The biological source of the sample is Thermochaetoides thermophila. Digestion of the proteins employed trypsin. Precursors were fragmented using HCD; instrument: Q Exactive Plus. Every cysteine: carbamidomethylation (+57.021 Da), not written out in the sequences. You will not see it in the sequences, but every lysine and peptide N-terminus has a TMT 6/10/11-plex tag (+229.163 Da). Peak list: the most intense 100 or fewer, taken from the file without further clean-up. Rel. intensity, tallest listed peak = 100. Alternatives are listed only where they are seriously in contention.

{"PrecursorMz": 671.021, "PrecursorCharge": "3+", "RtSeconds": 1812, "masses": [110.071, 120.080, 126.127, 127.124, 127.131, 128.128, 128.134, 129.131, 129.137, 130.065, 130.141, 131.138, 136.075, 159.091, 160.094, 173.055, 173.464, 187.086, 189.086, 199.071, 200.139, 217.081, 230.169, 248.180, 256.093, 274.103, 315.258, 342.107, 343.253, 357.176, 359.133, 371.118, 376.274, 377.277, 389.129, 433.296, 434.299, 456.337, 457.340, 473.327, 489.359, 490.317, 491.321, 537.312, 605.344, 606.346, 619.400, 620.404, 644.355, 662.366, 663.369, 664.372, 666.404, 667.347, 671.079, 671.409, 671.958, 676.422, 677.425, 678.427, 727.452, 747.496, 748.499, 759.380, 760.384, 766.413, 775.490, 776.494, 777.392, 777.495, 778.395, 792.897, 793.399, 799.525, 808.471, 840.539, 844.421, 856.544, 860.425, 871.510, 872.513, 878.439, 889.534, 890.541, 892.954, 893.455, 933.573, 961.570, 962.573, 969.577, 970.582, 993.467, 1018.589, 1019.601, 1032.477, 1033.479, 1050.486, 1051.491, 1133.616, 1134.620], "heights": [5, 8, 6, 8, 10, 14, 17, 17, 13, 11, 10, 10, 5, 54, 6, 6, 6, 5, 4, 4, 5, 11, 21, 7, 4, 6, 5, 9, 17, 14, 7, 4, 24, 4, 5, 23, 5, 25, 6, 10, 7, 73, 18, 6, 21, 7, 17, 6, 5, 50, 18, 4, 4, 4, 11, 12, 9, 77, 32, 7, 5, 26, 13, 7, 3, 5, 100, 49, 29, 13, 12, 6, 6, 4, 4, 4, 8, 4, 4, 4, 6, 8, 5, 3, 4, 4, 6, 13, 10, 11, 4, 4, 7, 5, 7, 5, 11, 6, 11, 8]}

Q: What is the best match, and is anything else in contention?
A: LIYGVWGDTN[Deamidated]GDGGK
Confidence: 99%

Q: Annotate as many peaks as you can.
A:
126.13 tag reporter
127.12 tag reporter
127.13 tag reporter
128.13 tag reporter
128.13 tag reporter
129.13 tag reporter
129.14 tag reporter
130.14 tag reporter
131.14 tag reporter
136.08 Imm-Y
159.09 Imm-W
160.09 Imm-W isotope
173.06 int(GD)
189.09 int(DT-CO)
199.07 int(DT-H2O)
217.08 int(DT)
230.17 tag ion
256.09 int(GDT-H2O)
274.10 int(GDT)
315.26 a1
343.25 b1
359.13 int(WGD)
376.27 y1
377.28 y1 isotope
389.13 int(GDTN[Deamidated])
433.30 y2
434.30 y2 isotope
456.34 b2
457.34 b2 isotope
490.32 y3
491.32 y3 isotope
605.34 y4
606.35 y4 isotope
619.40 b3
620.40 b3 isotope
644.36 y5-H2O
662.37 y5
663.37 y5 isotope
664.37 y5 2nd isotope
676.42 b4
677.43 b4 isotope
678.43 b4 2nd isotope
747.50 a5
748.50 a5 isotope
759.38 y6-H2O
760.38 y6-H2O isotope
775.49 b5
776.49 b5 isotope
777.39 y6
777.50 b5 2nd isotope
778.40 y6 isotope
860.43 y7-H2O
878.44 y7
933.57 a6
961.57 b6
962.57 b6 isotope
993.47 y8
1018.59 b7
1019.60 b7 isotope
1032.48 y9-H2O
1033.48 y9-H2O isotope
1050.49 y9
1051.49 y9 isotope
1133.62 b8
1134.62 b8 isotope